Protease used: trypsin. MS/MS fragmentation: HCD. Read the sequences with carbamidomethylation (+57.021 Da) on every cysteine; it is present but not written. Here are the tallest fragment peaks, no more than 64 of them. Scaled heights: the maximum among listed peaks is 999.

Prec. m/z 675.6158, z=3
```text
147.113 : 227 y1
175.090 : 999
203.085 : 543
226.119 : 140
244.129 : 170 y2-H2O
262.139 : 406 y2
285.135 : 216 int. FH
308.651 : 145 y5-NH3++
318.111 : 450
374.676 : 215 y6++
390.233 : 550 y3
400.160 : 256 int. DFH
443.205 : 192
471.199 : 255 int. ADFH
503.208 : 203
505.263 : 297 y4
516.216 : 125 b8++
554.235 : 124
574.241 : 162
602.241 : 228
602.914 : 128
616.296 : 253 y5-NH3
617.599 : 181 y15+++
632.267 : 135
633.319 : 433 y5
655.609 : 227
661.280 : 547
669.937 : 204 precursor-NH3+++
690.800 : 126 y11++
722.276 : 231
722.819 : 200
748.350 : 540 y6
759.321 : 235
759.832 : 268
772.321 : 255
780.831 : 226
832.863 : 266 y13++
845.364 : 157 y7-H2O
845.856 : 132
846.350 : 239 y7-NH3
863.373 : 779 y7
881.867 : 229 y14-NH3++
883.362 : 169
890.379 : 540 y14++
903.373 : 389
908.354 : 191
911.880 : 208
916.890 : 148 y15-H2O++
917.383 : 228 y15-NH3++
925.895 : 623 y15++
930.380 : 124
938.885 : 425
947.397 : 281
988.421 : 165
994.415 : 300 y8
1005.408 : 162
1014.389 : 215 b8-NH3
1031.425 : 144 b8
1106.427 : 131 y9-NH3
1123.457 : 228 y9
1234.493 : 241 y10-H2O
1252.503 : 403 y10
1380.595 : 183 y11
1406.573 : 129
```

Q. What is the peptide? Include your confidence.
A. (carb)-MADFHKEEMDDQDKDK, 99%